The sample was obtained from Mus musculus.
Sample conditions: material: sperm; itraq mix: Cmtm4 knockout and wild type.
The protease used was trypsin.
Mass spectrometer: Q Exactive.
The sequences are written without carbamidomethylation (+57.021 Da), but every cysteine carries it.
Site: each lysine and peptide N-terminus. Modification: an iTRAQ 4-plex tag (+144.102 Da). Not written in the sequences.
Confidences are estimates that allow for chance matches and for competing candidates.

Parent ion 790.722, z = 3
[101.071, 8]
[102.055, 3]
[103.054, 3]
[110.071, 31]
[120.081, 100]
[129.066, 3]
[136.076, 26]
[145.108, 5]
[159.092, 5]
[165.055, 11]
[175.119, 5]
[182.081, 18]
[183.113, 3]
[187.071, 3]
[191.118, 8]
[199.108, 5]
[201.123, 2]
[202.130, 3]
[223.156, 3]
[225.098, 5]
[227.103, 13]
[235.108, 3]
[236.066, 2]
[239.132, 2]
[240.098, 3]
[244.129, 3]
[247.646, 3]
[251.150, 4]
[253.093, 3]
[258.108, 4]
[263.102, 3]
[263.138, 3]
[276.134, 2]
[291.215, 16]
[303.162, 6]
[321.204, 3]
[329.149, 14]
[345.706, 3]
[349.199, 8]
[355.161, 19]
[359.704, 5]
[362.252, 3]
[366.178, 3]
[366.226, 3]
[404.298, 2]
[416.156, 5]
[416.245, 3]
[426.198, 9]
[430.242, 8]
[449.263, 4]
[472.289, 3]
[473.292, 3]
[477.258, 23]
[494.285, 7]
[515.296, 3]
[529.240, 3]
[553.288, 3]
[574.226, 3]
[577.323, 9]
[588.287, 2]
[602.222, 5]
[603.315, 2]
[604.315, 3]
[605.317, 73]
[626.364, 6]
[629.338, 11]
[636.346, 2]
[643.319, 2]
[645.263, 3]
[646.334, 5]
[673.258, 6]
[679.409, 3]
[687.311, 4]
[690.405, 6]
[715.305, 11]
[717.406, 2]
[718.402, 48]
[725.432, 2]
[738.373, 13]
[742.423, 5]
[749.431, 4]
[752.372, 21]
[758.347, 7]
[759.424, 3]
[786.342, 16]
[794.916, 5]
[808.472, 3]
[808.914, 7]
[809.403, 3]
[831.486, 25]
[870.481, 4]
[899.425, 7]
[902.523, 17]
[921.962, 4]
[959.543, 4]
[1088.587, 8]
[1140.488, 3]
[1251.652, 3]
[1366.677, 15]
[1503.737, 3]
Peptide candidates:
- GFQQILAGEYDHLPEQAFY, 0.99
PTMs: only the fixed ones; Formula: C108[13C]3H156N25[15N]O32; Theoretical neutral mass: 2369.1450 Da; Explained intensity: 68%; Bonds covered: 16 of 18; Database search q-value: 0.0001; Protein match: ATP synthase F(1) complex catalytic subunit beta, mitochondrial (Atp5f1b, P56480); Location: 490-508; Taxon: Mus musculus; Residues the ladder does not order: P14-E15, Q16-A17
Matched peaks: 182.081 -> y_1, 329.149 -> y_2, 202.130 -> b_1, 349.199 -> b_2, 477.258 -> b_3, 605.317 -> b_4, 718.402 -> b_5, 831.486 -> b_6, 902.523 -> b_7, 959.543 -> b_8, 1088.587 -> b_9, 1251.652 -> b_10, 1366.677 -> b_11, 1503.737 -> b_12, 752.372 -> b_12++, 808.914 -> b_13++, 921.962 -> b_15++, 588.287 -> b_4-NH3, 321.204 -> a_2, 449.263 -> a_3, 577.323 -> a_4, 690.405 -> a_5, 129.066 -> internal AG, 187.071 -> internal GE, 199.108 -> internal PE-CO, 223.156 -> internal HL-CO, 225.098 -> internal DH-CO, 227.103 -> internal PE, 240.098 -> internal EQ-H2O, 251.150 -> internal HL, 253.093 -> internal DH, 258.108 -> internal EQ, 276.134 -> internal FQ, 355.161 -> internal PEQ, 366.178 -> internal DHL, 416.156 -> internal YDH, 426.198 -> internal PEQA, 529.240 -> internal YDHL, 101.071 -> immonium Q, 102.055 -> immonium E, 110.071 -> immonium H, 120.081 -> immonium F, 136.076 -> immonium Y, 145.108 -> intact tag